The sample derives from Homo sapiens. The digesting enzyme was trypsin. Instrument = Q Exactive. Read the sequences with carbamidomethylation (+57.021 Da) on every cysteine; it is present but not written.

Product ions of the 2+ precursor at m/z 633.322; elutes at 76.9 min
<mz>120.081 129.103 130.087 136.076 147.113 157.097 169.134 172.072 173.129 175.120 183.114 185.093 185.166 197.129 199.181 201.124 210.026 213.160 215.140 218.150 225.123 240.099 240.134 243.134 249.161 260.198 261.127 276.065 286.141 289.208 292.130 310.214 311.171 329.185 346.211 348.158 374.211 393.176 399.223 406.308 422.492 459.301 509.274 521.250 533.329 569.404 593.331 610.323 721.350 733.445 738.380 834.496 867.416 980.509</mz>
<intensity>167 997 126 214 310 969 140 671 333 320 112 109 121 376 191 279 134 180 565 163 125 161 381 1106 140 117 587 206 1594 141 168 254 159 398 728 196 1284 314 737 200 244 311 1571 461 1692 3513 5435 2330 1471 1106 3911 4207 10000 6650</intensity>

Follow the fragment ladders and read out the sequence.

Precursor record: m/z 633.322 | charge 2+ | neutral mass 1264.629 Da.

y ions, from the C-terminus, starting at water plus a proton (19.018):
y1 147.113: +128.095 = K
y2 218.150: +71.037 = A
y3 346.211: +128.061 = Q
y4 509.274: +163.063 = Y
y5 610.323: +101.049 = T
y6 738.380: +128.057 = Q
y7 867.416: +129.036 = E
y8 980.509: +113.093 = L/I
What remains between the final y ion and the whole peptide (MH+)? 285.13 = possibly E + R

With a proton (1.007) as the starting point, the b ladder from the N-terminus reads:
b ion 157.097: +156.090 = possibly R, or G + V
b ion 286.141: +129.044 = E
b ion 399.223: +113.082 = L/I

Sequence with mass gaps: [156.090 Da]ELEQTYQAK. I and L are not distinguished.

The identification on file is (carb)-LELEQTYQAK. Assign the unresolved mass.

156.090 Da is (carb)-L, whose residues add up to 156.090.
The peptide's calculated mass is 1264.630 Da.

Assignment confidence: 0.85
Matched peaks: 129.103 = a1, 130.087 = y1-NH3, 136.076 = Y immonium, 147.113 = y1, 157.097 = b1, 201.124 = y2-NH3, 215.140 = int. EL-CO, 218.150 = y2, 225.123 = int. EL-H2O, 243.134 = int. EL, 286.141 = b2, 292.130 = int. YQ, 329.185 = y3-NH3, 346.211 = y3, 393.176 = int. QTY, 399.223 = b3, 509.274 = y4, 610.323 = y5, 721.350 = y6-NH3, 738.380 = y6, 867.416 = y7, 980.509 = y8